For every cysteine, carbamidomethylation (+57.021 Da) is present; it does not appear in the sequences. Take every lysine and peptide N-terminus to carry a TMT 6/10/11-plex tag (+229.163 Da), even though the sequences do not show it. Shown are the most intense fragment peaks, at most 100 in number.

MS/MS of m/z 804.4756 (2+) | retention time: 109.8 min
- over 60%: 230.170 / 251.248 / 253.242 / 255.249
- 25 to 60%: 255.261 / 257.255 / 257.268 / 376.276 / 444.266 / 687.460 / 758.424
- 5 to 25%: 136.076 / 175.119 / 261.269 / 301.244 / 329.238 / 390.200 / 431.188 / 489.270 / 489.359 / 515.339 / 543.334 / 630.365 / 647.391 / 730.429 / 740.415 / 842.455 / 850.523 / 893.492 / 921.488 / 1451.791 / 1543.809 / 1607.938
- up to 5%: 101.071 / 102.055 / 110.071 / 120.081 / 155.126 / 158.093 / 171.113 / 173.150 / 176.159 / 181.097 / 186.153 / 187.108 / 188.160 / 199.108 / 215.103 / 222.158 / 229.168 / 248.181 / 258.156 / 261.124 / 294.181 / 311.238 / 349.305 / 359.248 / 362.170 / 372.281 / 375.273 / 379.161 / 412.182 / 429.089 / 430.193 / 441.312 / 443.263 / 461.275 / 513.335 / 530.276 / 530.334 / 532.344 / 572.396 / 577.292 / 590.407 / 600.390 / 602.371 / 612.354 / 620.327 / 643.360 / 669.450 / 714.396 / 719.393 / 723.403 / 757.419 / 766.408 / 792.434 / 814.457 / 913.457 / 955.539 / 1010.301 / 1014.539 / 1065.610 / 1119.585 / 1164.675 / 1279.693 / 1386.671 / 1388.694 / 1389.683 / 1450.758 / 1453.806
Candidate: VDVSQYPTIK
Certainty: firm
Mods: only the fixed ones
Calculated mass: 1606.9336 Da
Matched intensity: 40%
Cleavages seen: 9 of 9
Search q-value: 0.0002
Organism: Cyprinodon variegatus
Observed mass: 1606.937 Da
Identified fragments: 101.07 Q immonium, 136.08 Y immonium, 230.17 intact tag, 301.24 a1+, 329.24 b1+, 359.25 y1-NH3+, 362.17 YPT internal, 376.28 y1+, 379.16 SQY internal, 430.19 DVSQ internal, 444.27 b2+, 489.36 y2+, 515.34 a3+, 543.33 b3+, 572.40 y3-H2O+, 590.41 y3+, 602.37 a4+, 612.35 b4-H2O+, 630.37 b4+, 669.45 y4-H2O+, 687.46 y4+, 730.43 a5+, 740.42 b5-H2O+, 758.42 b5+, 850.52 y5+, 893.49 a6+, 921.49 b6+, 1065.61 y7+, 1119.59 b8+, 1164.68 y8+, 1607.94 prec+

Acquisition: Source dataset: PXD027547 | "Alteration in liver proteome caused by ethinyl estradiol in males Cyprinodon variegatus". Sample species: Cyprinodon variegatus. Sample conditions: run type: fraction series; material: liver; sex: male; TMT mix: 5 ethinyl estradiol 100 ng/L pools and 5 solvent control (DMSO) pools; time: 7 days exposure. For digestion, trypsin was used. Run on LTQ Orbitrap Elite.